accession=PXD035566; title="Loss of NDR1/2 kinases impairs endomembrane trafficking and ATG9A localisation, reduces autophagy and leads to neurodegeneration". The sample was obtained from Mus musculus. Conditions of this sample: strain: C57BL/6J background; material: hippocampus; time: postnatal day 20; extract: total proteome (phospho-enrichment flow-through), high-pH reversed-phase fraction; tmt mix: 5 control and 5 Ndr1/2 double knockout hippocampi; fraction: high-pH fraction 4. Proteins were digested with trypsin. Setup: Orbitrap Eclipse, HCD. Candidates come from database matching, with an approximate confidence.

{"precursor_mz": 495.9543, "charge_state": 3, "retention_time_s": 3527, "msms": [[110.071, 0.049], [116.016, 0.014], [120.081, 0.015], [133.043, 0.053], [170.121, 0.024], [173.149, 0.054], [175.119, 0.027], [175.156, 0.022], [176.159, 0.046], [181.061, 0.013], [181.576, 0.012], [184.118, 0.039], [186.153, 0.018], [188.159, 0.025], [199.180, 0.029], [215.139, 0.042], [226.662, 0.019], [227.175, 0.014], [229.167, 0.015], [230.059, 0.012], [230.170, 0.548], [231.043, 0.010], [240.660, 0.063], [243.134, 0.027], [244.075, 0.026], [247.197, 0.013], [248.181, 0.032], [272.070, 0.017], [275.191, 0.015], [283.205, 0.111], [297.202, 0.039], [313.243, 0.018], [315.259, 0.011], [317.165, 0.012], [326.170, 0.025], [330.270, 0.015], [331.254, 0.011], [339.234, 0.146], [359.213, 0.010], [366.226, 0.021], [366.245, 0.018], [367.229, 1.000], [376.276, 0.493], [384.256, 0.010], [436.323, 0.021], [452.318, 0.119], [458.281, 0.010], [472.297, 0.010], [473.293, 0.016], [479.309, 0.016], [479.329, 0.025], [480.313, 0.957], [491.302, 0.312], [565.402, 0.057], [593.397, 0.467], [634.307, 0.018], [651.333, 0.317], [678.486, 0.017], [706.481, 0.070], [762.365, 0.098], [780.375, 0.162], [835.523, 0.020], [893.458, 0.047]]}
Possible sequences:
* [TMT6plex]-HLLLEC[Carbamidomethyl]DK[TMT6plex] (0.99)
Formula: C60[13C]8H114N14[15N]2O18S | Precursor mass error: -1.1 ppm | Matched intensity: 88% | Bonds covered: 7 of 7 | Order not fixed by the main ion series: none
Peak labels: b1 367.229, b2 480.313, cleaved tag 230.170, y1 376.276, b3 593.397, y3 651.333, y2 491.302, y4 780.375, a1 339.234, a2 452.318, y4-H2O 762.365, b4 706.481, b2(2+) 240.660, a3 565.402, imm. C(cam) 133.043, imm. H 110.071, y5 893.458, internal LE-CO 215.139, b1(2+) 184.118, b3(2+) 297.202, internal LL-CO 199.180, internal LE 243.134, y3(2+) 326.170, b5 835.523, y3-NH3 634.307, a4 678.486, y2-H2O 473.293, internal LL 227.175, y3-H2O(2+) 317.165